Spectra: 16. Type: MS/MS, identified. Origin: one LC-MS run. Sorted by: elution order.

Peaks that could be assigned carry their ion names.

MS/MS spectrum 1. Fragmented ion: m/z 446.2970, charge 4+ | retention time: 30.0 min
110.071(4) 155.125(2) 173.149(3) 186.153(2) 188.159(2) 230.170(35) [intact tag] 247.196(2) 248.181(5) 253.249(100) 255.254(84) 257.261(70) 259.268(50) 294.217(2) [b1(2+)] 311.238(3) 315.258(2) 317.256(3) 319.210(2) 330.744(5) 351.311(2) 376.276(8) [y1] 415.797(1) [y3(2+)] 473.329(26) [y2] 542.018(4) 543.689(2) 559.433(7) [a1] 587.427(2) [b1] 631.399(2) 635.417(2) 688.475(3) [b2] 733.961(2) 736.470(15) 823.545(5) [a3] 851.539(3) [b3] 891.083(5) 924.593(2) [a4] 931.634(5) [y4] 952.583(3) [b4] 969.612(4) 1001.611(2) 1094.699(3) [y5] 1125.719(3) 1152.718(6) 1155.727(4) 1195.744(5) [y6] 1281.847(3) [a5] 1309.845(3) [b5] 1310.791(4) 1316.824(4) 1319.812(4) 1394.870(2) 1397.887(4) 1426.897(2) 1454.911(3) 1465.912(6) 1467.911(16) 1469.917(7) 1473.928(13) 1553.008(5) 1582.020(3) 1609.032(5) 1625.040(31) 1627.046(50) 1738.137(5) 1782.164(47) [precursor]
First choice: [TMT6plex]-K[TMT6plex]TYTK[TMT6plex]PK[TMT6plex]
Confidence: fairly confident
Modifications: a TMT 6/10/11-plex tag on the N-terminus, a TMT 6/10/11-plex tag on K1, a TMT 6/10/11-plex tag on K5 and a TMT 6/10/11-plex tag on K7
Formula: C72[13C]16H148N14[15N]4O19
Calculated mass: 1781.1586 Da
Precursor error: +0.1 ppm
Residues the ladder does not order: none

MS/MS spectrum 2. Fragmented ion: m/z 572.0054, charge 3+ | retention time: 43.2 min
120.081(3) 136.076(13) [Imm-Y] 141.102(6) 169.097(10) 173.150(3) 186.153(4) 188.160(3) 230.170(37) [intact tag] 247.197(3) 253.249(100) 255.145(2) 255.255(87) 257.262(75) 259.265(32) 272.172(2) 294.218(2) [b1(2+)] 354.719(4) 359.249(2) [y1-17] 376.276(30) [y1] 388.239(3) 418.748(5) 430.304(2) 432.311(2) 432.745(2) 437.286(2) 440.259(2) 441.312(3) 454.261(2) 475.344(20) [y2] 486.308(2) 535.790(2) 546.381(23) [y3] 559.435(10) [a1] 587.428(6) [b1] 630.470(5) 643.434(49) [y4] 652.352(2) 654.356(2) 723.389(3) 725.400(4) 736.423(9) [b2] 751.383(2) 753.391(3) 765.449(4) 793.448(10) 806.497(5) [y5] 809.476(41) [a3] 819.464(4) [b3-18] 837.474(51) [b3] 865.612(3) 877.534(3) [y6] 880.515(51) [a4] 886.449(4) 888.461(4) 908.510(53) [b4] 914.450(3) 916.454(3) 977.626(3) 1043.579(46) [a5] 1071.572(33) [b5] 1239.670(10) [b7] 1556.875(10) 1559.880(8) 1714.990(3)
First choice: [+229.1629]-K[+229.1629]C[+45.9877]TAYPAVK[+229.1629]
Confidence: fairly confident
Protein's organism: Pisum sativum

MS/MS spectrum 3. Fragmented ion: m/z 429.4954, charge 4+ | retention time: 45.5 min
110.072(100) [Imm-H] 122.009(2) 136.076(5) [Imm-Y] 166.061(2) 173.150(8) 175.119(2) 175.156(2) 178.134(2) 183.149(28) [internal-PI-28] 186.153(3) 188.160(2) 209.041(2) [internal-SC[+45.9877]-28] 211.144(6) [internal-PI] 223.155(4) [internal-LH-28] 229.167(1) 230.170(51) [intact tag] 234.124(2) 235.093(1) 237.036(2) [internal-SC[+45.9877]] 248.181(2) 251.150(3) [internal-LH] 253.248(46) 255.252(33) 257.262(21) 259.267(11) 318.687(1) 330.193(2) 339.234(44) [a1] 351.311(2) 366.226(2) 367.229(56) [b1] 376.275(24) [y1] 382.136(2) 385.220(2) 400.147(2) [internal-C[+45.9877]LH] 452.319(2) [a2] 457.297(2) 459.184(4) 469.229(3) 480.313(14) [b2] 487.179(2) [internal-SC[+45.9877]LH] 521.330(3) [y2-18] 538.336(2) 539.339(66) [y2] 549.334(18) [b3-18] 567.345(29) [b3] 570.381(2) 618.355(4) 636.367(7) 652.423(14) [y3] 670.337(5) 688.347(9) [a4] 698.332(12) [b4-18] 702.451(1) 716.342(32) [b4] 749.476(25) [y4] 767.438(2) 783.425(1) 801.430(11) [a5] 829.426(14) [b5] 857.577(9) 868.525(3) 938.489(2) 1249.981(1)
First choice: [+229.1629]-HLSC[+45.9877]LHPIYK[+229.1629]
Confidence: fairly confident

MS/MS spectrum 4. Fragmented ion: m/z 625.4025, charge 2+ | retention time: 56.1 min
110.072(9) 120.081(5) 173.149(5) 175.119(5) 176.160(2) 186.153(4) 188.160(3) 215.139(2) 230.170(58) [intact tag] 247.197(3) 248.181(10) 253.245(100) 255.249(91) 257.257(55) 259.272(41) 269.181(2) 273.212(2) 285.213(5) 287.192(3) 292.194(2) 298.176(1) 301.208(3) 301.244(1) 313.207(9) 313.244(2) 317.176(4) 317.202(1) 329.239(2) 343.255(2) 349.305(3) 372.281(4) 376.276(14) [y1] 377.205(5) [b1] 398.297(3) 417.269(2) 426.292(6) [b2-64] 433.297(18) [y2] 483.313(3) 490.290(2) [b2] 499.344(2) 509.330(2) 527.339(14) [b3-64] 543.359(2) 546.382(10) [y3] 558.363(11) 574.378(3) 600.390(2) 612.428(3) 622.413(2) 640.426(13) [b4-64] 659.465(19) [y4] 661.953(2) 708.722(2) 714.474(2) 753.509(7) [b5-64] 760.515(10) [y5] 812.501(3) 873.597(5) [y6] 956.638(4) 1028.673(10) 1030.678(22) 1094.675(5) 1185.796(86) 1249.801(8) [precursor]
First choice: [TMT6plex]-M[Oxidation]LTLLGK[TMT6plex]
Confidence: fairly confident
Modifications: a TMT 6/10/11-plex tag on the N-terminus, oxidation on M1 and a TMT 6/10/11-plex tag on K7
Formula: C51[13C]8H106N10[15N]2O14S
Calculated mass: 1248.7881 Da
Precursor error: +1.9 ppm
Protein's organism: Pisum sativum
Residues the ladder does not order: none

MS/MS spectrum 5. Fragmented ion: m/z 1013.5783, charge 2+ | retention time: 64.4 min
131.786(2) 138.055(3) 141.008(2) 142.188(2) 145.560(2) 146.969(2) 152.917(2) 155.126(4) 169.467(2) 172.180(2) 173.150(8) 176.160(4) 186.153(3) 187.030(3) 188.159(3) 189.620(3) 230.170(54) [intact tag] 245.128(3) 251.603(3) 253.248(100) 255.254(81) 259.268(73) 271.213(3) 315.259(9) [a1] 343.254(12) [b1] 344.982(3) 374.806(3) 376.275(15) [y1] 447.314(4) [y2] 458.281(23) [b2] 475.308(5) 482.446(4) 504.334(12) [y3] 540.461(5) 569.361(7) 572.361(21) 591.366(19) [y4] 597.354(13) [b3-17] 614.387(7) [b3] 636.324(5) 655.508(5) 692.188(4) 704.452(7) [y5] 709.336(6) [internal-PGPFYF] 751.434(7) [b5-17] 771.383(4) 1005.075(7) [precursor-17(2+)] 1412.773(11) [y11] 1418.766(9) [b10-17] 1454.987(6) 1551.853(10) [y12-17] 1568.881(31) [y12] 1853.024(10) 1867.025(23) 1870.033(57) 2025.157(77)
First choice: [TMT6plex]-LDRPGPFYFISGAK[TMT6plex]
Confidence: confident
Modifications: a TMT 6/10/11-plex tag on the N-terminus and a TMT 6/10/11-plex tag on K14
Formula: C91[13C]8H150N20[15N]2O23
Calculated mass: 2025.1453 Da
Precursor error: -1.6 ppm
Protein's organism: Pisum sativum
Residues the ladder does not order: P4-F9

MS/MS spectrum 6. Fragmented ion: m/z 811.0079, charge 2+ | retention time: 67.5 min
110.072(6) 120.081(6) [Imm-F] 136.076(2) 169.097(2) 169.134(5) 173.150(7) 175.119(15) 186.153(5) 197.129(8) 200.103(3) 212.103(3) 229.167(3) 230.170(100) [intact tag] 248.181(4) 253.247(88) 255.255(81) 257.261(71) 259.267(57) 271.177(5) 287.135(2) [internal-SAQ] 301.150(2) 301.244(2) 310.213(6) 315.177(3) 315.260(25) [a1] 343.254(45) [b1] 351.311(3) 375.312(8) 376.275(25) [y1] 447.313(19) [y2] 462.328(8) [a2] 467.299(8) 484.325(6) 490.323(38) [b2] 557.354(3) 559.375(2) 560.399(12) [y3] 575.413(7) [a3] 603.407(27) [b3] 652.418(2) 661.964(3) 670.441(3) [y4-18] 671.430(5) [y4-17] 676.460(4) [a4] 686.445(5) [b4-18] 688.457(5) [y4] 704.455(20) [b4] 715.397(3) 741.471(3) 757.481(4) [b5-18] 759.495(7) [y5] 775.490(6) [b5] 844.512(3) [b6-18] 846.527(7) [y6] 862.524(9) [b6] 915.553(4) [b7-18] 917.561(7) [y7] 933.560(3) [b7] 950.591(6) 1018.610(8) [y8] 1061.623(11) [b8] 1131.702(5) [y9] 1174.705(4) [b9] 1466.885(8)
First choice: [TMT6plex]-LFLTASAQLAK[TMT6plex]
Confidence: confident
Modifications: a TMT 6/10/11-plex tag on the N-terminus and a TMT 6/10/11-plex tag on K11
Formula: C70[13C]8H131N15[15N]2O19
Calculated mass: 1620.0016 Da
Precursor error: -0.2 ppm
Protein's organism: Pisum sativum
Residues the ladder does not order: none

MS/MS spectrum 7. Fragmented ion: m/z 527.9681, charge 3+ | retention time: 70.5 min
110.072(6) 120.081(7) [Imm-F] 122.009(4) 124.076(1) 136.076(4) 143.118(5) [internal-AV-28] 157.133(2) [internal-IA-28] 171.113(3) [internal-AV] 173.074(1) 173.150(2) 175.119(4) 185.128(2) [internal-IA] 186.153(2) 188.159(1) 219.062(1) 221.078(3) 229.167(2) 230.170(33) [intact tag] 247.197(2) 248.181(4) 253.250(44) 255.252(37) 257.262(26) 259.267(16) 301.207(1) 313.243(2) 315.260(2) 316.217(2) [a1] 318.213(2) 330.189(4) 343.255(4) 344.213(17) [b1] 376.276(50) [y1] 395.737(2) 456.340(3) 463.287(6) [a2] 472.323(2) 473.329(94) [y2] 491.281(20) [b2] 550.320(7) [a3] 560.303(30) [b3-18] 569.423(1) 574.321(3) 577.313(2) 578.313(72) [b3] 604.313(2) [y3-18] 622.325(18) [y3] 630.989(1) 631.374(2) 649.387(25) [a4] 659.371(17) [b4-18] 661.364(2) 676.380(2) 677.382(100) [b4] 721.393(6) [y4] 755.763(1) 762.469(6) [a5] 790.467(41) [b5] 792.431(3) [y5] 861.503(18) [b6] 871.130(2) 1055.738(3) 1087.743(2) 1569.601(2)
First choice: [+229.1629]-NFSVIAVC[+45.9877]PK[+229.1629]
Confidence: fairly confident

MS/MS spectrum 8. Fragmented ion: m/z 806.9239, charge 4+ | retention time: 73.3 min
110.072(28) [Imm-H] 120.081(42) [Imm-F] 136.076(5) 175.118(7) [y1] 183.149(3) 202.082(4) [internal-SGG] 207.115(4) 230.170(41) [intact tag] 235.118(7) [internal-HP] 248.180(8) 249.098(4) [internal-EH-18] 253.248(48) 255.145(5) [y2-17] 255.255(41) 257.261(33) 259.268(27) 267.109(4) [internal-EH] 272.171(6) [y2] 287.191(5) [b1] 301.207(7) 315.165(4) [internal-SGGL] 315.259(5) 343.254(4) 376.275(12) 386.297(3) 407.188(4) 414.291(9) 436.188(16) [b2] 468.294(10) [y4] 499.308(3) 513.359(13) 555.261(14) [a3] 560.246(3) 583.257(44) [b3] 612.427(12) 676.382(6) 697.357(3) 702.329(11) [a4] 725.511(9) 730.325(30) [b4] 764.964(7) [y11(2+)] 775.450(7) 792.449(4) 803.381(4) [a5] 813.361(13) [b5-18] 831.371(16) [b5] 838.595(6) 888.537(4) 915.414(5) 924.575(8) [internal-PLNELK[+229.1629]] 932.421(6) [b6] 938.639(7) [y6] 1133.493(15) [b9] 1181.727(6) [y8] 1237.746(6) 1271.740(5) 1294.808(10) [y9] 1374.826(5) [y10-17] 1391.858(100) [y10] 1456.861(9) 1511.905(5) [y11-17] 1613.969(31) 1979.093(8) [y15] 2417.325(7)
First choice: [+229.1629]-GC[+45.9877]FFTTSGGLSSFEHPLNELK[+229.1629]PVPR
Confidence: fairly confident
Protein's organism: Pisum sativum
Probably co-isolated: [TMT6plex]-AIVVLLVNEGK[TMT6plex] (2+), giving 376.275: y1, 414.291: b2, 513.359: b3, 612.427: b4, 676.382: y4, 725.511: b5, 775.450: y5, 838.595: b6, 888.537: y6

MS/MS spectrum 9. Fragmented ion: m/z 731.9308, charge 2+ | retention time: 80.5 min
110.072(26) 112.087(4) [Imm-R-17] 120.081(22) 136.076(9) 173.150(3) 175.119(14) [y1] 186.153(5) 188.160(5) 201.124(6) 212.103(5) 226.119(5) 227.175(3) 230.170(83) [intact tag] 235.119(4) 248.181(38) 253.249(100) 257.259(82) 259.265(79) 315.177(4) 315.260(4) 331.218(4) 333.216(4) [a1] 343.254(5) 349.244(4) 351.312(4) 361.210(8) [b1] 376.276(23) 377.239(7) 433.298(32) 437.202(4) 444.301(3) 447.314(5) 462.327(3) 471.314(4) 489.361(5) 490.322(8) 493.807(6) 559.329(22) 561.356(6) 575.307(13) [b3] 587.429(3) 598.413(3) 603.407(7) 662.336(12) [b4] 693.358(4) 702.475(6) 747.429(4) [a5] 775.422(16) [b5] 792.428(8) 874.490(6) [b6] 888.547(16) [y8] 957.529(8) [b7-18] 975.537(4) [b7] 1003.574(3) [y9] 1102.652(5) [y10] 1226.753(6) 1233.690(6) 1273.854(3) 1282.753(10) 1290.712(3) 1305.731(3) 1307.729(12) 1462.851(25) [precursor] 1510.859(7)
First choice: [TMT6plex]-MVDSIVTLLSR
Confidence: fairly confident
Modifications: a TMT 6/10/11-plex tag on the N-terminus
Formula: C61[13C]4H116N15[15N]O19S
Calculated mass: 1461.8428 Da
Precursor error: +2.9 ppm
Protein's organism: Pisum sativum
Residues the ladder does not order: L8-S10

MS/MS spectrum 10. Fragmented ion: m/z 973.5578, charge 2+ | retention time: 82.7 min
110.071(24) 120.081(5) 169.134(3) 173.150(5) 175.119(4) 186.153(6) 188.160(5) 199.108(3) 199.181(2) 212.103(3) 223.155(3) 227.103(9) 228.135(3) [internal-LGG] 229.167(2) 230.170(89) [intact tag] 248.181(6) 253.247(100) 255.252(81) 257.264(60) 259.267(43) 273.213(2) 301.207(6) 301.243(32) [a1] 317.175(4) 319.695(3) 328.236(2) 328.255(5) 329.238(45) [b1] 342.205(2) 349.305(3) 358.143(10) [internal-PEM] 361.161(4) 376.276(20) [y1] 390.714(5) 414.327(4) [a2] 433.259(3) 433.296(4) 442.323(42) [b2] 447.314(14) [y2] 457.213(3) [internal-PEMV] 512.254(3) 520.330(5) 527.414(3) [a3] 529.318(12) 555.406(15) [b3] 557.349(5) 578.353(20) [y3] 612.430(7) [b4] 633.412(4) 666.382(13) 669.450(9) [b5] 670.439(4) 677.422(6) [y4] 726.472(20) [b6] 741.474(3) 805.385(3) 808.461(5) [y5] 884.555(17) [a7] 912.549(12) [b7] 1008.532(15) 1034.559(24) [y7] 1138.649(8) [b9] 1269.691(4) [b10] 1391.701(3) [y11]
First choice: [TMT6plex]-VLLGGGWPEMVMAK[TMT6plex]
Confidence: confident
Modifications: a TMT 6/10/11-plex tag on the N-terminus and a TMT 6/10/11-plex tag on K14
Formula: C84[13C]8H150N18[15N]2O21S2
Calculated mass: 1945.0935 Da
Precursor error: +3.9 ppm
Protein's organism: Pisum sativum
Residues the ladder does not order: P8-E9

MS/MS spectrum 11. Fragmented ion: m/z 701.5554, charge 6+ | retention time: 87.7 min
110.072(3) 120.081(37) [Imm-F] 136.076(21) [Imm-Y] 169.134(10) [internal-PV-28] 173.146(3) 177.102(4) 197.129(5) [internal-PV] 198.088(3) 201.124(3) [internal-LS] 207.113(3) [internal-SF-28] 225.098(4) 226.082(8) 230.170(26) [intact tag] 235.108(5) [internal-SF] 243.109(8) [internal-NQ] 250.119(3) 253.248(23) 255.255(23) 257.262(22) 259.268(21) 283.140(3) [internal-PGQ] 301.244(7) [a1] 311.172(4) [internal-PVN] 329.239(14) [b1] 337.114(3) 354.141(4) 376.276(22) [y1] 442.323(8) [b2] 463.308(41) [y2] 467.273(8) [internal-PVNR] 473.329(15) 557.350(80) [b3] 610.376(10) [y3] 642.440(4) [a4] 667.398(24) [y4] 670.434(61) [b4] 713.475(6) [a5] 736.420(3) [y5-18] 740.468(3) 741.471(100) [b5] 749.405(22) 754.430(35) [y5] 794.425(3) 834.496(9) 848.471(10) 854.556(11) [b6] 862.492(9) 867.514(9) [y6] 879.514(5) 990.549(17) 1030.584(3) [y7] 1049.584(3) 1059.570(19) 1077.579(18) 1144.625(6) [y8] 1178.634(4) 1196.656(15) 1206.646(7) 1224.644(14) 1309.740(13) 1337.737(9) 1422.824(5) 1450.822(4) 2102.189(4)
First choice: [TMT6plex]-VLDLAIPVNRPGQLQSFLLSGNQNQQNYLSGFSK[TMT6plex]
Confidence: fairly confident
Modifications: a TMT 6/10/11-plex tag on the N-terminus and a TMT 6/10/11-plex tag on K34
Formula: C183[13C]8H305N49[15N]2O55
Calculated mass: 4203.2846 Da
Precursor error: +1.0 ppm
Residues the ladder does not order: P7-Q26

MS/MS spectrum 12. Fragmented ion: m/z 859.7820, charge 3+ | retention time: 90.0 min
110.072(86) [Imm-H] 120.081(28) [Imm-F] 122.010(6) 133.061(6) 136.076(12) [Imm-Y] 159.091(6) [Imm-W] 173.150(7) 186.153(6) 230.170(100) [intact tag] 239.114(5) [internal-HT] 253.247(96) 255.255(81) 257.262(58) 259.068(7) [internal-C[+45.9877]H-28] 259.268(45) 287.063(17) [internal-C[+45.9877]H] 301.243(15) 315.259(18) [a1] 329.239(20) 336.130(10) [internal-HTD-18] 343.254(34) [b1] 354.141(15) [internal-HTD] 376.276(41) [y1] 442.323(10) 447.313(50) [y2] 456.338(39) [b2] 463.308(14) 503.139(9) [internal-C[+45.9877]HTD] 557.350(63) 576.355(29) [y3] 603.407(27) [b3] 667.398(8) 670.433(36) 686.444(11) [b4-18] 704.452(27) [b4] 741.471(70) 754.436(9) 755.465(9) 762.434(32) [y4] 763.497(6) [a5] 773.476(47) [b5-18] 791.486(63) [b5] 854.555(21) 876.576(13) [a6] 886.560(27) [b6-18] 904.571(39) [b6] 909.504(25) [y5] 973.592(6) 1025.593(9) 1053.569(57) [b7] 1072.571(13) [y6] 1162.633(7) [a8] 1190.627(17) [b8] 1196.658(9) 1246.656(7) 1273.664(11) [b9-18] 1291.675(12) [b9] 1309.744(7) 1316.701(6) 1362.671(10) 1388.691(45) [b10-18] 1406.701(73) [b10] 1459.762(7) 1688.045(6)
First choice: [+229.1629]-ILFTSLC[+45.9877]HTDVYFWEAK[+229.1629]
Confidence: fairly confident

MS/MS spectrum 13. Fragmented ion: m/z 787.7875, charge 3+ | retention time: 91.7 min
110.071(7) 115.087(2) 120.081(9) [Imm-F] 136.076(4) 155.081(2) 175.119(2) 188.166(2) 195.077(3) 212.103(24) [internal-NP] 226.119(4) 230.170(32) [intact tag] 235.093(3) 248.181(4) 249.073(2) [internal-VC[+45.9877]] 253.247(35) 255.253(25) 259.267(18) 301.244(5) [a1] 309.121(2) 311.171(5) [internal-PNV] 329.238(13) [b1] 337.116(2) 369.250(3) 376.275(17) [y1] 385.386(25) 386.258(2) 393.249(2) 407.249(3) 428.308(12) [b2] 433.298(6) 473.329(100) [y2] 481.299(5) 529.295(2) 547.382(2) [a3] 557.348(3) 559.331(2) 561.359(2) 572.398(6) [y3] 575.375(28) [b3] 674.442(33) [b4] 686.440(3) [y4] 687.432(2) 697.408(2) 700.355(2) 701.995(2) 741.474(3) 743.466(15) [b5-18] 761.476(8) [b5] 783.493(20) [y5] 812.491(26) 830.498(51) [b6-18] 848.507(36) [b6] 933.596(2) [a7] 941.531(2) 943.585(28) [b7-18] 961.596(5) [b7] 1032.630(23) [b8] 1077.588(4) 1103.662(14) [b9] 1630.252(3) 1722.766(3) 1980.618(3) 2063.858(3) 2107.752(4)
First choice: [+229.1629]-VVFVSSIAAVC[+45.9877]INPNVPK[+229.1629]
Confidence: fairly confident
Protein's organism: Pisum sativum

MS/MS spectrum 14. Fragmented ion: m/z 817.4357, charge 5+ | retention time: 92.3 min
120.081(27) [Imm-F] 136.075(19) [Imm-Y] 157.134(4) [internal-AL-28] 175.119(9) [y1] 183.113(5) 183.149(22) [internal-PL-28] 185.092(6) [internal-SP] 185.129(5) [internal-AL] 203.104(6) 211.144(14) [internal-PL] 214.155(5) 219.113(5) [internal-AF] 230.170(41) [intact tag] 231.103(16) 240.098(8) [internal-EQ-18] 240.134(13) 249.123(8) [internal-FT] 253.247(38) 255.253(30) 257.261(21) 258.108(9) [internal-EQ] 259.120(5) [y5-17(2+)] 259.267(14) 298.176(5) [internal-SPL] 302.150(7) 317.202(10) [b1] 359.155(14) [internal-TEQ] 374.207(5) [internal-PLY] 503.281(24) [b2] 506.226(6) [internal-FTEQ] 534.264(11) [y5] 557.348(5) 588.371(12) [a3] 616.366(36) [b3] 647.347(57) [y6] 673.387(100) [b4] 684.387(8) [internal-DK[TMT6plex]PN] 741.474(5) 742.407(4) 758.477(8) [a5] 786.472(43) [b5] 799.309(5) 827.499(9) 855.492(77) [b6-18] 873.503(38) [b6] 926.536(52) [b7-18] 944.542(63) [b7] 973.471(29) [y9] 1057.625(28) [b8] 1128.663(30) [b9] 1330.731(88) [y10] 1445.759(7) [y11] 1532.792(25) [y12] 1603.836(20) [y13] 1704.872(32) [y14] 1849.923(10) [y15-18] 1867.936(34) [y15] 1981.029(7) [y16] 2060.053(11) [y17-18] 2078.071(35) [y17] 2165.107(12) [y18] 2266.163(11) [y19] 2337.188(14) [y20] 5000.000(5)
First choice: [TMT6plex]-SWLGISALAFTEQIATSPLYTASDK[TMT6plex]PNDIGNSTR
Confidence: confident
Modifications: a TMT 6/10/11-plex tag on the N-terminus and a TMT 6/10/11-plex tag on K25
Formula: C176[13C]8H290N44[15N]2O58
Calculated mass: 4082.1366 Da
Precursor error: +1.3 ppm
Protein's organism: Pisum sativum
Residues the ladder does not order: F10-I14, P26-D28, G30-T33

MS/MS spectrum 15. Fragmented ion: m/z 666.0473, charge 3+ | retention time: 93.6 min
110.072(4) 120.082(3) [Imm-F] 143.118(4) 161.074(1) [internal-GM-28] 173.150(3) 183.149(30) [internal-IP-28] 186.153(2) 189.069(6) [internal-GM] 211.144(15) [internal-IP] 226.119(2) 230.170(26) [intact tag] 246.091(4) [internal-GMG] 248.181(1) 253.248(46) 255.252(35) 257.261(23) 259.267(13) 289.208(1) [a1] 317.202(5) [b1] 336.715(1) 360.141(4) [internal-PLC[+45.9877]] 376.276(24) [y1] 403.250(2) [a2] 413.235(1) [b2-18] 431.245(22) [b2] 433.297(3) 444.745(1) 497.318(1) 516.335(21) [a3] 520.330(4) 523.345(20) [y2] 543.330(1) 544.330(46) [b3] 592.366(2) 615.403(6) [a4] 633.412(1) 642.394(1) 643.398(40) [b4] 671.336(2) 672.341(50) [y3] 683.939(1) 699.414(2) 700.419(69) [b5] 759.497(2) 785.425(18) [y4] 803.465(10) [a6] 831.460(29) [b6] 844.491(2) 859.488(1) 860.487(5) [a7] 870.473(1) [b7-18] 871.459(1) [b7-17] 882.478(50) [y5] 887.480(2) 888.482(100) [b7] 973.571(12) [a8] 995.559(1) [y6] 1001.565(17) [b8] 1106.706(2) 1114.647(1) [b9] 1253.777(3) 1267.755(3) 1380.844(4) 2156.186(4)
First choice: [+229.1629]-SNLVGMGIIPLC[+45.9877]FK[+229.1629]
Confidence: fairly confident

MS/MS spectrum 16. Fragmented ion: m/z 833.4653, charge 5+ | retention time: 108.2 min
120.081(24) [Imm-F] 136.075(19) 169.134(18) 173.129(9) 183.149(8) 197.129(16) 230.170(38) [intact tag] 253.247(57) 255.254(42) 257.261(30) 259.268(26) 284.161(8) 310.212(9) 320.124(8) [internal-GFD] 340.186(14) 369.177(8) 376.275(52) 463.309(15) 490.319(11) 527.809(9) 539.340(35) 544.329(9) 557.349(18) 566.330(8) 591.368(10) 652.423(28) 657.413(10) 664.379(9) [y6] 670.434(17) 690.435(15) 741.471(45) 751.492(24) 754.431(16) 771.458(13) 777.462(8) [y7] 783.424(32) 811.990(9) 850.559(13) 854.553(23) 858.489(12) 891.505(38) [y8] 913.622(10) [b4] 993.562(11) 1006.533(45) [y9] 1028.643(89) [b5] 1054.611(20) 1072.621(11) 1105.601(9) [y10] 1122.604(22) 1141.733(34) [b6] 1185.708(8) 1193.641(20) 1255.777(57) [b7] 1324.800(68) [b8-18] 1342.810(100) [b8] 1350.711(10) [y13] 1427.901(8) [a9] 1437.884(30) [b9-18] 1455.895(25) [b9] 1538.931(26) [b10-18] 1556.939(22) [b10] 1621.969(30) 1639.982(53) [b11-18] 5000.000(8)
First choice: [TMT6plex]-K[TMT6plex]NVLDINSLTTVGGVIGQGFDILGSTVDNLTAFLGR
Confidence: fairly confident
Modifications: a TMT 6/10/11-plex tag on the N-terminus and a TMT 6/10/11-plex tag on K1
Formula: C180[13C]8H310N46[15N]2O57
Calculated mass: 4162.3044 Da
Precursor error: -3.4 ppm
Residues the ladder does not order: K1-L4, T11-L23, G24-T26, T31-R36
Probably co-isolated: [TMT6plex]-YVYQPIEALYLLLVTNK[TMT6plex] (3+), giving 376.275: y1, 490.319: y2, 591.368: y3, 690.435: y4, 783.424: b4, 993.562: b6, 1122.604: b7, 1193.641: b8

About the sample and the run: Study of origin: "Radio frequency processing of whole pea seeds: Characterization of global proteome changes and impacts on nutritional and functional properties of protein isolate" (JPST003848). Sample origin: Lathyrus oleraceus subsp. oleraceus. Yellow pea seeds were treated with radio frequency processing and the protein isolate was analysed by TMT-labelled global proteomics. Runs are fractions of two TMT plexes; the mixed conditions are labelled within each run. The sample: material: seed protein isolate. Protease: trypsin. Instrument: Q Exactive.